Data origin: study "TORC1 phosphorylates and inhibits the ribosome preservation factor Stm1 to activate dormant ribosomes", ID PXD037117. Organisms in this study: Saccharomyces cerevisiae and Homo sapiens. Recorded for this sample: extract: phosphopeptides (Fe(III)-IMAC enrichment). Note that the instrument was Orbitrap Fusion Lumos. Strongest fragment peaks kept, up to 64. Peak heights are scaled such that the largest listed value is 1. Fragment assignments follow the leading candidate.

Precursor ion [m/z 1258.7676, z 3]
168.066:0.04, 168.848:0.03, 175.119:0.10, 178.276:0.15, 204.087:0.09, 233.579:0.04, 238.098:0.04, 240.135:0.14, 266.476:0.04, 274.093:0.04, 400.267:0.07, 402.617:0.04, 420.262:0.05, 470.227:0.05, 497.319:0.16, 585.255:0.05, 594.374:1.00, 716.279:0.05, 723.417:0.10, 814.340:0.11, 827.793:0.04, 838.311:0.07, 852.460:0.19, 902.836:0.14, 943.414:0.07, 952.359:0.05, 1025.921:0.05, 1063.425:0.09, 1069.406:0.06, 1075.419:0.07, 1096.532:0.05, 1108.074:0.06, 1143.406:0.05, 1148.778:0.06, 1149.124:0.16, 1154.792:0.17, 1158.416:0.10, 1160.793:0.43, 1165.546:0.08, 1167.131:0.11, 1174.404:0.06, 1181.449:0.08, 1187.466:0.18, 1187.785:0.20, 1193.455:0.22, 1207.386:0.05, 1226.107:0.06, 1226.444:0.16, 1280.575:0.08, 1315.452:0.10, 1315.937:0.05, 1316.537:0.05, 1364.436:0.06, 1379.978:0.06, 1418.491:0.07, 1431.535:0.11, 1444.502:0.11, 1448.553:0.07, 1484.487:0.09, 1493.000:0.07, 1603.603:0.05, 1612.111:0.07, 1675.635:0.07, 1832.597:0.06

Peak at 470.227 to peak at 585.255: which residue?
The gap comes to 115.028. The residue that fits is aspartate (D), residue mass 115.027.

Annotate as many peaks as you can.
175.119 (y1 +R), 400.267 (y3 +PK), 497.319 (y4 +P), 594.374 (y5 +P), 723.417 (y6 +E), 852.460 (y7 +E), 1096.532 (y9 +ED), 470.227 (b4), 585.255 (b5 +D), 943.414 (b8 +SRD), 1187.466 (b10 +ED), 1316.537 (b11 +E), 1431.535 (b12 +D), 716.279 (b12^2), 1675.635 (b14 +ED), 838.311 (b14^2), 902.836 (b15^2 +E), 1165.546 (y10-H3PO4), 1280.575 (y11-H3PO4), 240.135 (b2-H2O), 1207.386 (b20-H3PO4^2), 1226.107 (precursor-H3PO4^3), 420.262 (int. PPPK), 1226.444 (precursor-H3PO4^3 M+1)

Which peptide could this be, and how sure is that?
KEPDDSRDEDEDEDES(ph)S(ph)EEDS(ph)EDEEPPPKR
Confidence in the match: 0.99